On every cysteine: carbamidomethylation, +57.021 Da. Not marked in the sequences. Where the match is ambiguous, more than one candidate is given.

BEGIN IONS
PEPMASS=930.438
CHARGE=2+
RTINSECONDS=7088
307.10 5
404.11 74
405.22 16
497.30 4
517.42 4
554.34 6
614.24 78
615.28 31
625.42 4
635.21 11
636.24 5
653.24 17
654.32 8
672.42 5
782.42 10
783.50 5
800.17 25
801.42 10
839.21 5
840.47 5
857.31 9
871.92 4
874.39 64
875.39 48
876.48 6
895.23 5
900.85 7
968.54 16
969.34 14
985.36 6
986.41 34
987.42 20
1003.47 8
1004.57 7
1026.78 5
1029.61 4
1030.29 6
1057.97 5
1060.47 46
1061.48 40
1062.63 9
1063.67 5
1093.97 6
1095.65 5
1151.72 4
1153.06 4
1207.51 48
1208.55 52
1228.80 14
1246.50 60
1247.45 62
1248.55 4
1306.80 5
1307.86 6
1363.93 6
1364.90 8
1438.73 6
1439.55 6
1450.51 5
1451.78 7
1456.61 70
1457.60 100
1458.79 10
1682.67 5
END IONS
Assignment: DFFSGVFGEPYPLPKC
Estimated probability: 99%
Matched intensity: 57%
Cleavages seen: 11 of 15
Organism: Schizosaccharomyces pombe
Labelled peaks: 307.10 [y2]; 404.11 [y3]; 405.22 [y3+i]; 497.30 [b4]; 517.42 [y4]; 554.34 [b5]; 614.24 [y5]; 615.28 [y5+i]; 635.21 [b6-18]; 653.24 [b6]; 654.32 [b6+i]; 782.42 [b7-18]; 783.50 [b7-18+i]; 800.17 [b7]; 839.21 [b8-18]; 857.31 [b8]; 874.39 [y7]; 985.36 [y8-18]; 986.41 [b9]; 987.42 [b9+i]; 1003.47 [y8]; 1060.47 [y9]; 1207.51 [y10]; 1246.50 [b11]; 1438.73 [b13-18]; 1439.55 [b13-17]; 1450.51 [y13]; 1456.61 [b13]

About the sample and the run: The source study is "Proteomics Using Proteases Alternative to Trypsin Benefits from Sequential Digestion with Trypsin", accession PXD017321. Source species: Schizosaccharomyces pombe OY26. Sample conditions: strain: oy26; material: whole cell lysate; extract: in-gel digest with AspN. Cleavage enzyme: Asp-N. The peptide ions were fragmented by CID; the mass spectrometer was LTQ Orbitrap Elite. Fragments were measured at unit resolution, so match them within 0.5 m/z.